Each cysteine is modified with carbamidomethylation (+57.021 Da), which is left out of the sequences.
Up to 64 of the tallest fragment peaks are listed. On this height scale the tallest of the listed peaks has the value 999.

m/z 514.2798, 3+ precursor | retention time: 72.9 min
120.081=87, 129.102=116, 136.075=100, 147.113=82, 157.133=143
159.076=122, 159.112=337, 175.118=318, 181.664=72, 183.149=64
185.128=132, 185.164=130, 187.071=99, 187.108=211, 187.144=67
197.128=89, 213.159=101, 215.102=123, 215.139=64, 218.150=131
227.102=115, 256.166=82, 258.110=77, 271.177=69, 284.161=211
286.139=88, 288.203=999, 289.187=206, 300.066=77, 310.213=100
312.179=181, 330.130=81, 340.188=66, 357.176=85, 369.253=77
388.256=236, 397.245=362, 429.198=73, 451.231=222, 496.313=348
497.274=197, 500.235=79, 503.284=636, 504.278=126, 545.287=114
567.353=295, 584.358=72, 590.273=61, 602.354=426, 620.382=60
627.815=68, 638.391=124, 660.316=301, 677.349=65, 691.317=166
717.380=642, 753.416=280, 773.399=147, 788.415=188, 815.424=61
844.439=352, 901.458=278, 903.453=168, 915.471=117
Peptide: SPVIVAADADVDVAAK - very strong, 99%
Modifications: none
Monoisotopic mass: 1539.8144 Da
Organism: Mycobacterium tuberculosis
Marked peaks:
  147.11 y1
  218.15 y2
  289.19 y3
  388.26 y4
  503.28 y5
  602.35 y6
  717.38 y7
  788.42 y8
  903.45 y9
  284.16 b3
  397.25 b4
  496.31 b5
  567.35 b6
  638.39 b7
  753.42 b8
  129.10 y1-H2O
  271.18 y3-H2O
  620.38 b7-H2O
  256.17 a3
  258.11 internal-AAD
  286.14 internal-ADV
  310.21 internal-PVI
  330.13 internal-DVD
  357.18 internal-VAAD
  429.20 internal-DVDV
Probable co-eluting peptide: LAALDLCPR (2+), giving y1 175.12, b2 185.13, b4 369.25, y4 545.29, y5 660.32, y6 773.40, y7 844.44, y8 915.47

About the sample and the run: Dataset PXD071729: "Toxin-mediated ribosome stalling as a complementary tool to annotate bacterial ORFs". This sample is of Mycobacterium tuberculosis H37Rv origin. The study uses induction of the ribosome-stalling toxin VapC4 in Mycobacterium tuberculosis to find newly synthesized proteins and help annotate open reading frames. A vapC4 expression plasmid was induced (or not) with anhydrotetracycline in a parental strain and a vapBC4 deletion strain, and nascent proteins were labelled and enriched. Cleaved with trypsin. Which instrument? Orbitrap Eclipse.